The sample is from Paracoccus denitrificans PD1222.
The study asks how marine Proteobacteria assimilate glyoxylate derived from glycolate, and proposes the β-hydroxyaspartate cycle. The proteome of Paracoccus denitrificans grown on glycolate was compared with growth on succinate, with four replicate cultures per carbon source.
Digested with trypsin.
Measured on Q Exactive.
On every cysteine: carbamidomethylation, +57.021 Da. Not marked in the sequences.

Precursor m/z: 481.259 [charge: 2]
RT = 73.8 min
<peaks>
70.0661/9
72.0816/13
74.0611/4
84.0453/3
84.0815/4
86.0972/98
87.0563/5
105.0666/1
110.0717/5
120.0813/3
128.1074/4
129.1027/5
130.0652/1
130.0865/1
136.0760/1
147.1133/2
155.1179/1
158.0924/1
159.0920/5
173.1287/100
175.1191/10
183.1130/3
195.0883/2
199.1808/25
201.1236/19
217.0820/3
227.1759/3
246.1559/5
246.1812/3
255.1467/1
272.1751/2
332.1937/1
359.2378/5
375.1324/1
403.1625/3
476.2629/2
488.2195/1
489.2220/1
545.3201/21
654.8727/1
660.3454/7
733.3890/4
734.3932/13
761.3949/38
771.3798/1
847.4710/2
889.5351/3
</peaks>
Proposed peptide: SITDWLAR
Estimated confidence: 0.99
Modifications: none
Calculated monoisotopic mass: 960.5029 Da
Cleavages seen: 6 of 7
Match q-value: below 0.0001
Observed mass: 960.503 Da
Residues whose order the peaks leave open: S1-I2
Peak identities: 175.1191 y1, 246.1559 y2, 359.2378 y3, 545.3201 y4, 660.3454 y5, 761.3949 y6, 201.1236 b2, 158.0924 y1-NH3, 183.1130 b2-H2O, 173.1287 a2, 217.0820 int. TD, 403.1625 int. TDW, 74.0611 imm(T), 86.0972 imm(L/I), 159.0920 imm(W)